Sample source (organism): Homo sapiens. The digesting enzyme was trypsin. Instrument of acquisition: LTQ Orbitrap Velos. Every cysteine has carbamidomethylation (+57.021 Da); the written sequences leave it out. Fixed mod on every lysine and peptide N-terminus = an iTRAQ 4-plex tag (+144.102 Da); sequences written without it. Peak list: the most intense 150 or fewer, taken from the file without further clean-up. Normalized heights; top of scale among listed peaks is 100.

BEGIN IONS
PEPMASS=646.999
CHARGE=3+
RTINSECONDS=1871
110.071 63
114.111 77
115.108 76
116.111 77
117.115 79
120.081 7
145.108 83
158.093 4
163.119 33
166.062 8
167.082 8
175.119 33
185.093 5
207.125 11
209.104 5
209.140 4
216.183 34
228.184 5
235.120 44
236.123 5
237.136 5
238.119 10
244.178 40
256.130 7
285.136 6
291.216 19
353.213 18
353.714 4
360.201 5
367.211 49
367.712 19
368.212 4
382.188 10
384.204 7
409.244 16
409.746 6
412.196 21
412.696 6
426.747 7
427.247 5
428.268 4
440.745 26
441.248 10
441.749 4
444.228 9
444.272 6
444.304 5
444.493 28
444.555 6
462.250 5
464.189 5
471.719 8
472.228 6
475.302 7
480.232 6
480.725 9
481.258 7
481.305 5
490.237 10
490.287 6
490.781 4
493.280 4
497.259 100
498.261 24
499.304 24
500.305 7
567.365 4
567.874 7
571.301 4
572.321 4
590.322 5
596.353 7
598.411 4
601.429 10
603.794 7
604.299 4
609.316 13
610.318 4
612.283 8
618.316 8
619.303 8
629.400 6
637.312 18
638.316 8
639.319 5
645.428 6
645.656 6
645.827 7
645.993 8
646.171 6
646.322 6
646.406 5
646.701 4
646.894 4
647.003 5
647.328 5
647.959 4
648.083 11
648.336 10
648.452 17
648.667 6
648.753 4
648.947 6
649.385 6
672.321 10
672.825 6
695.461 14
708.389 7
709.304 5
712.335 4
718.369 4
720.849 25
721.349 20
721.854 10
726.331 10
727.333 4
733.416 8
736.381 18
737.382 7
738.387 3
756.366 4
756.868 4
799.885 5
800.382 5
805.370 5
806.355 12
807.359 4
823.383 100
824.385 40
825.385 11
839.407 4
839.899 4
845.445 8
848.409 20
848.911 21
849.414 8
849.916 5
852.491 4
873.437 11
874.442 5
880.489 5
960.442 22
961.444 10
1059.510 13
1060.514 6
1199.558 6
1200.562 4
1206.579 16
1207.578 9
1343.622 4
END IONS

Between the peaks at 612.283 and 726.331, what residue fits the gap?
The distance between the peaks is 114.048, which fits the residue mass of asparagine (N), 114.043.

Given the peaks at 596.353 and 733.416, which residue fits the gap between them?
With a residue mass of 137.059, histidine (H) matches the gap of 137.063.

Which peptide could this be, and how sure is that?
VPSAPHFVHPNDHANR, 99%

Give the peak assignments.
* 110.071 = H immonium
* 114.111 = reporter ion
* 115.108 = reporter ion
* 116.111 = reporter ion
* 117.115 = reporter ion
* 120.081 = F immonium
* 145.108 = cleaved tag
* 158.093 = y1-NH3
* 167.082 = int PS-H2O
* 175.119 = y1
* 185.093 = int PS
* 207.125 = int PH-CO
* 209.104 = int HA
* 209.140 = int VH-CO
* 216.183 = a1
* 235.120 = int PH
* 236.123 = int PH isotope
* 237.136 = int VH
* 238.119 = int PSA-H2O
* 244.178 = b1
* 256.130 = int PSA
* 285.136 = int HF
* 360.201 = y3
* 367.211 = b6^2+
* 367.712 = b6^2+ isotope
* 368.212 = b6^2+ 2nd isotope
* 382.188 = int PHF
* 384.204 = int HFV
* 412.196 = y7^2+
* 412.696 = y7^2+ isotope
* 428.268 = b3
* 440.745 = b7^2+
* 441.248 = b7^2+ isotope
* 441.749 = b7^2+ 2nd isotope
* 464.189 = int HPND
* 471.719 = y8-H2O^2+
* 472.228 = y8-H2O^2+ isotope
* 480.232 = y4-NH3
* 480.725 = y8^2+
* 481.258 = int PHFV
* 490.237 = int PSAPH
* 497.259 = y4
* 498.261 = y4 isotope
* 499.304 = b4
* 500.305 = b4 isotope
* 596.353 = b5
* 603.794 = y10^2+
* 604.299 = y10^2+ isotope
* 612.283 = y5
* 618.316 = int PHFVH
* 637.312 = int PSAPHF
* 638.316 = int PSAPHF isotope
* 639.319 = int PSAPHF 2nd isotope
* 647.003 = prec^3+
* 647.328 = prec^3+ isotope
* 672.321 = y11^2+
* 672.825 = y11^2+ isotope
* 709.304 = y6-NH3
* 712.335 = y12-NH3^2+
* 720.849 = y12^2+
* 721.349 = y12^2+ isotope
* 721.854 = y12^2+ 2nd isotope
* 726.331 = y6
* 727.333 = y6 isotope
* 733.416 = b6
* 756.366 = y13^2+
* 756.868 = y13^2+ isotope
* 799.885 = y14^2+
* 800.382 = y14^2+ isotope
* 805.370 = y7-H2O
* 806.355 = y7-NH3
* 807.359 = y7-NH3 isotope
* 823.383 = y7
* 824.385 = y7 isotope
* 825.385 = y7 2nd isotope
* 839.407 = y15-H2O^2+
* 839.899 = y15-NH3^2+
* 848.409 = y15^2+
* 848.911 = y15^2+ isotope
* 849.414 = y15^2+ 2nd isotope
* 849.916 = y15^2+ 3rd isotope
* 852.491 = a7
* 880.489 = b7
* 960.442 = y8
* 961.444 = y8 isotope
* 1059.510 = y9
* 1060.514 = y9 isotope
* 1206.579 = y10
* 1207.578 = y10 isotope

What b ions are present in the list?
b1, b3, b4, b5, b6 and b7.